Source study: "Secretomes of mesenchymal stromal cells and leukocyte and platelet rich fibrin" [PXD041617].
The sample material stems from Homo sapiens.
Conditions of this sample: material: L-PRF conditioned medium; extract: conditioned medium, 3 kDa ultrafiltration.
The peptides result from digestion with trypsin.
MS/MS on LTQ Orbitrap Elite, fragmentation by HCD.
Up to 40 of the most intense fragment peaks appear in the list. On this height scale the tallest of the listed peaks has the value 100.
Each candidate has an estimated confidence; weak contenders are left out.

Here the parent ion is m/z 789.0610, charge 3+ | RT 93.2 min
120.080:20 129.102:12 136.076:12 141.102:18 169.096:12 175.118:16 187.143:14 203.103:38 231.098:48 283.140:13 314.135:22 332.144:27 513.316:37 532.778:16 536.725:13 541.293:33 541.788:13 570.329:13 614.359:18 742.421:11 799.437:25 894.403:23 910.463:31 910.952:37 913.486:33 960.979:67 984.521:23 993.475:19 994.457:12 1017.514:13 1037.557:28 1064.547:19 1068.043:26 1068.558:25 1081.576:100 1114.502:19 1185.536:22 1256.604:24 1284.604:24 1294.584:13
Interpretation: TETITGFQVDAVPANGQTPIQR, carrying a sodium ion in place of a proton (+21.982 Da) at an undetermined site
Match confidence: 0.90
Source protein: Fibronectin (FN1, P02751)
Taxon: Homo sapiens
Assigned peaks:
120.080 20 immonium F
129.102 12 ?
136.076 12 ?
141.102 18 int PA-CO
169.096 12 int PA
175.118 16 y1
187.143 14 ?
203.103 38 a2
231.098 48 b2
283.140 13 int PAN
314.135 22 b3-H2O
332.144 27 b3
513.316 37 y4
532.778 16 y10-NH3++
536.725 13 ?
541.293 33 y10++
541.788 13 ?
570.329 13 ?
614.359 18 y5
742.421 11 y6
799.437 25 y7
894.403 23 ?
910.463 31 y17++
910.952 37 ?
913.486 33 y8
960.979 67 y18++
984.521 23 y9
993.475 19 ?
994.457 12 ?
1017.514 13 y19++
1037.557 28 ?
1064.547 19 y10-NH3
1068.043 26 y20++
1068.558 25 ?
1081.576 100 y10
1114.502 19 b10
1185.536 22 b11
1256.604 24 a12
1284.604 24 b12
1294.584 13 ?